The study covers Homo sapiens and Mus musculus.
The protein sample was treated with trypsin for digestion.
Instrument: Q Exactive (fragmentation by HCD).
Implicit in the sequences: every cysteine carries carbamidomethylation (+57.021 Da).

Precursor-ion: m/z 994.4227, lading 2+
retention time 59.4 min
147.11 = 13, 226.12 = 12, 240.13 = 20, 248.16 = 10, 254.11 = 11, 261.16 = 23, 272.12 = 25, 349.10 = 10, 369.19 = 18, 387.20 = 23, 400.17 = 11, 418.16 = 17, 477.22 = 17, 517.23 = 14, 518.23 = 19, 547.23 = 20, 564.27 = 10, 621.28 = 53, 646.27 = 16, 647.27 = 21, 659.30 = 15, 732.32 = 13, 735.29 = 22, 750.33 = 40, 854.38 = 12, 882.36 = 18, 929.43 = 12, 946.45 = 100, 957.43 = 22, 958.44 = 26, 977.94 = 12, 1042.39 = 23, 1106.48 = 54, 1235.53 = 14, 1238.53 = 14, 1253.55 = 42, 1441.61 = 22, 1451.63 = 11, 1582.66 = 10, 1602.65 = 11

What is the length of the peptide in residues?
Residues: 17.

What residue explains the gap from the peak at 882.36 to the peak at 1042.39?
The gap comes to 160.03. The residue that fits is cysteine (C) with carbamidomethylation, residue mass 160.03.

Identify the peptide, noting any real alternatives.
[-17.0265]-QKFCGMFCPVEGSSENK [firm]

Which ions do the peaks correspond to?
y1 (147.11), b2 (240.13), y2 (261.16), int(CGM) (349.10), b3-H2O (369.19), b3 (387.20), int(SSEN) (418.16), b4 (547.23), y5 (564.27), y6 (621.28), y7-H2O (732.32), b6 (735.29), y7 (750.33), b7 (882.36), y9-NH3 (929.43), y9 (946.45), b8 (1042.39), y10 (1106.48), y11-H2O (1235.53), b10 (1238.53), y11 (1253.55), y13 (1441.61)

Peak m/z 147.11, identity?
Assignment for m/z 147.11: y1, i.e. the last residue (K), charge 1+.

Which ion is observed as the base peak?
m/z 946.45 represents y9, namely the last 9 residues (PVEGSSENK), charge 1+.